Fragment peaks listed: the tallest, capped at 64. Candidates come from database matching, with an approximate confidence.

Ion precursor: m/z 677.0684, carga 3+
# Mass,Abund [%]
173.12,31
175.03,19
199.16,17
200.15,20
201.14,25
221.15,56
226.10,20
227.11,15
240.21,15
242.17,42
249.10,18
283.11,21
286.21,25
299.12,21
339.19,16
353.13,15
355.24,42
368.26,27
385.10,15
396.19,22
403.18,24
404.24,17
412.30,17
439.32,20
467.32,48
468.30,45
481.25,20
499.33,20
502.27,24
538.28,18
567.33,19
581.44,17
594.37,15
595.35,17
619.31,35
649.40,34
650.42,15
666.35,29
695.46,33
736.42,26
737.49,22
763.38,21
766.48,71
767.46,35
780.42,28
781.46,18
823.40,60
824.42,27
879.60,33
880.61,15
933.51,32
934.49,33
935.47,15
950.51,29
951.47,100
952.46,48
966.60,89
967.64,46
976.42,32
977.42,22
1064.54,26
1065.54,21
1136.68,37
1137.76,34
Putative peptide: GPQLAAQNLGISLANLLLSK(+8) - 99%
Modified residues: a heavy SILAC label on K20; Molecular formula: C84[13C]6H157N23[15N]2O27; Mass error: +0.5 ppm; Explained intensity: 42%; Bond coverage: 16 of 19; From protein: Porphobilinogen deaminase (HMBS, P08397); Protein positions: 326-345; Taxon: Homo sapiens; Measured neutral mass: 2028.183 Da
Fragment assignments: y2 at 242.17; y3 at 355.24; y4 at 468.30; y5 at 581.44; y6 at 695.46; y7 at 766.48; y8 at 879.60; y9 at 966.60; y11 at 1136.68; b3 at 283.11; b4 at 396.19; b5 at 467.32; b6 at 538.28; b7 at 666.35; b8 at 780.42; b10 at 950.51; b8-NH3 at 763.38; a4 at 368.26; y7 13C at 767.46; y8 13C at 880.61; y9 13C at 967.64; y11 13C at 1137.76

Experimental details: Derived from Homo sapiens. Instrument of acquisition: Orbitrap Fusion. Low-resolution MS/MS; allow 0.5 m/z on fragment masses.